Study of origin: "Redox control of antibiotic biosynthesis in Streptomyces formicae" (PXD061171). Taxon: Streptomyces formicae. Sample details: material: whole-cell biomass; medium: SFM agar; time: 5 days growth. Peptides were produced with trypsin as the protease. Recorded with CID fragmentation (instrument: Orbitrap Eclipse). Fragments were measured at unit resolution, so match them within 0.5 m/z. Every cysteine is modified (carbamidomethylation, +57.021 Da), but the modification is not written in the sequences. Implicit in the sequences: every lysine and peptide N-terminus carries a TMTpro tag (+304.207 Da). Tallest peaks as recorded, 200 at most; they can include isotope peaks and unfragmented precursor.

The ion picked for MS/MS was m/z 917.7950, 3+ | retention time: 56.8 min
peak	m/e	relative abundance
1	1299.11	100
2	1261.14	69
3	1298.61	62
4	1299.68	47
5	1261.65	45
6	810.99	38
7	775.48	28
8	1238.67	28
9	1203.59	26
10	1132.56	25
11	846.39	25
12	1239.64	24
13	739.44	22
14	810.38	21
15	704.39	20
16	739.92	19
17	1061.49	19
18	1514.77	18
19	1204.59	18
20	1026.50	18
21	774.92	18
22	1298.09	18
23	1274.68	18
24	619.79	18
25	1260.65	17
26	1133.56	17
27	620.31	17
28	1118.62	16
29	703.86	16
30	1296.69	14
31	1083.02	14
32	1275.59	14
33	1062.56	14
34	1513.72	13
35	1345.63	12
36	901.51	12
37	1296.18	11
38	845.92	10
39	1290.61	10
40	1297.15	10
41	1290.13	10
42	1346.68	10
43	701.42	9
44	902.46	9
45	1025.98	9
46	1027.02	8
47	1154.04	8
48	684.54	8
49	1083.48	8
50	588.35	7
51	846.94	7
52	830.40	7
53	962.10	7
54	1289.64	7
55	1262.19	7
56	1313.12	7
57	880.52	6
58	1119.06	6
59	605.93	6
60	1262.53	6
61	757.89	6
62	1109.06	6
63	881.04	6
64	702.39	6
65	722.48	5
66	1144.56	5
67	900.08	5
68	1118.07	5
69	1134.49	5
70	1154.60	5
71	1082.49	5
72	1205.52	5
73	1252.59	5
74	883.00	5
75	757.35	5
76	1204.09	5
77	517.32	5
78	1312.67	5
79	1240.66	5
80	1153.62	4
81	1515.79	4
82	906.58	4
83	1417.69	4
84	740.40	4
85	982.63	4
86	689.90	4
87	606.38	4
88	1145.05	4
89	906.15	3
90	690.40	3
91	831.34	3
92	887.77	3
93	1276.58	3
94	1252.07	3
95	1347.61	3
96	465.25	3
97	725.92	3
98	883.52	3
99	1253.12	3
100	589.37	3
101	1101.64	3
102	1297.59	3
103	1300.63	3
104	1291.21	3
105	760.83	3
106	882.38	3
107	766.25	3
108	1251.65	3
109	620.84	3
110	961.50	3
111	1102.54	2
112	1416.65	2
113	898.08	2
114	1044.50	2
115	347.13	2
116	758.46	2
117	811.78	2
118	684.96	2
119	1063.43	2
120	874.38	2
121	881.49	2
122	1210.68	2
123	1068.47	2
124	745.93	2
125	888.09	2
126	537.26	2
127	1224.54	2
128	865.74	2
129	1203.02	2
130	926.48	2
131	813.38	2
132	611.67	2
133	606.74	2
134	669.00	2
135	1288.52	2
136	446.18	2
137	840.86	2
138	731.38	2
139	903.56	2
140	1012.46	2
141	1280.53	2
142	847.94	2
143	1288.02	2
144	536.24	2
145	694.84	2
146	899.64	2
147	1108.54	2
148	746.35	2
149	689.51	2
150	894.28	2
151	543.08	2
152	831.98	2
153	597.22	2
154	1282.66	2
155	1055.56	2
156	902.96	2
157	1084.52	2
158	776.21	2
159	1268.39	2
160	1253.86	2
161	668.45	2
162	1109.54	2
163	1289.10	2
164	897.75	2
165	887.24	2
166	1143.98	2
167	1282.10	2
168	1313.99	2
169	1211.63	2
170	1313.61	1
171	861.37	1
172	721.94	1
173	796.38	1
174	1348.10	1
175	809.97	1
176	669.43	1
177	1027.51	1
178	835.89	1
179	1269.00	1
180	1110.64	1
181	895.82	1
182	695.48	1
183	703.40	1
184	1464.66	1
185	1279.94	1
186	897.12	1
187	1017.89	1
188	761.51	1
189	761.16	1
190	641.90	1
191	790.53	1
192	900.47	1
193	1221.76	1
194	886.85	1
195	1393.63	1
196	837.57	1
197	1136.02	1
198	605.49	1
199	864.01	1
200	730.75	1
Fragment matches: b9 at 1238.67 | y12 at 1203.59 | y11 at 1132.56 | b15^2 at 846.39 | b9+i at 1239.64 | b12^2 or y23^3 at 739.44 | b14^2 at 810.38 | y10 at 1061.49 | b13^2 at 774.92 | y13 at 1274.68 | b9^2 at 619.79 | b23^2 at 1260.65 | y11+i at 1133.56 | b11^2 at 703.86 | b19^2 at 1083.02 | y13+i at 1275.59 | y10+i at 1062.56 | y16 at 1513.72 | y14 at 1345.63 | y9 at 901.51 | y14+i at 1346.68 | y7 at 701.42 | b18^2 at 1025.98 | b21^2 at 1154.04 | y6 at 588.35 | y8 at 830.40 | y7+i at 702.39 | b20^2 at 1118.07 | y5 at 517.32 | y8+i at 831.34 | b1 at 465.25 | y9-H2O at 883.52 | y6+i at 589.37 | b8 at 1101.64 | b17^2 at 961.50 | b8+i at 1102.54 | y15 at 1416.65 | y19^2 at 898.08 | y10-NH3 at 1044.50 | y3 at 347.13 | y8-NH3 at 813.38 | y4 at 446.18
Proposed peptide: CAPRPAGSHPAAAAACAELAAVDGR
Reliability: 99%
PTMs: only the fixed ones; Formula: C108[13C]7H188N36[15N]2O36S2; Theoretical neutral mass: 2750.3665 Da; Explained intensity: 32%; Bonds covered: 18 of 24; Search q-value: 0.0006; Cleavage: one end was not made by the enzyme; Order not fixed by the main ion series: A2-A6, G7-S8, G24-R25